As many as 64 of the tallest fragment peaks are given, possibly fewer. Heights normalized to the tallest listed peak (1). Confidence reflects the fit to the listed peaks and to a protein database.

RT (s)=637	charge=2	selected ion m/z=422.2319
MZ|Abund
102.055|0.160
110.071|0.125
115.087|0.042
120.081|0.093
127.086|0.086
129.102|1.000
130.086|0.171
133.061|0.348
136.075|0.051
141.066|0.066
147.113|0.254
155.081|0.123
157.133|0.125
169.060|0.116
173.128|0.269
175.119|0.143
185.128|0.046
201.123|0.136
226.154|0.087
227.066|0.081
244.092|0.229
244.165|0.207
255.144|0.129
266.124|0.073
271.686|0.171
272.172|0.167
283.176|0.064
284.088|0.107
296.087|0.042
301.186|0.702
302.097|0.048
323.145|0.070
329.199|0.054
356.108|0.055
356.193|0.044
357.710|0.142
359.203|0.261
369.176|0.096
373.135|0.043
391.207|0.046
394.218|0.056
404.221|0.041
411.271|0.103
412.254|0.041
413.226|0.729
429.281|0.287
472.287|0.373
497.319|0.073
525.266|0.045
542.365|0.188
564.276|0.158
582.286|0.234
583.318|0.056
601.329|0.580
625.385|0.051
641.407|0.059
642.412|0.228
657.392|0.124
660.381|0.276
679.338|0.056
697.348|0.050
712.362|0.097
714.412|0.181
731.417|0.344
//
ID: EGDLKGPK
Estimated confidence: 0.99
Modified residues: none | Formula: C36H62N10O13 | Calculated mass: 842.4498 Da | Mass error: -0.6 ppm | Cleavages seen: 7 of 7 | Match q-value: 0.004 | Protein match: Neuroblast differentiation-associated protein AHNAK (AHNAK, Q09666) | Organism: Homo sapiens | Precursor neutral mass: 842.449 Da | Cleavage: one end was not made by the enzyme
Assigned peaks:
a1 102.055
y1-H2O 129.102
y1-NH3 130.086
y1 147.113
b2-H2O 169.060
y2-H2O 226.154
y2 244.165
y5^2 271.686
y3-H2O 283.176
b3-H2O 284.088
y3 301.186
b3 302.097
y6^2 329.199
y7^2 357.710
y4-H2O 411.271
y4-NH3 412.254
p-H2O^2 413.226
y4 429.281
b5-H2O 525.266
y5 542.365
b6-H2O 582.286
y6 657.392
b7-H2O 679.338
b7 697.348
y7 714.412

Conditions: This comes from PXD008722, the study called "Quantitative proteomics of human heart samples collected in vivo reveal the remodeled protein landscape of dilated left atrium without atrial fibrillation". Derived from Homo sapiens. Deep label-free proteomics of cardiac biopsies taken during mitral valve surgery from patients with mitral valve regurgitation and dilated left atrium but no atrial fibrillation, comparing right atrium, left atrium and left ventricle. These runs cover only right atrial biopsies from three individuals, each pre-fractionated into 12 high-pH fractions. Experimental condition: material: right atrium biopsy; clinical group: mitral valve regurgitation; fraction: 4. Proteolysis was carried out with trypsin. Data were collected with HCD fragmentation on Q Exactive.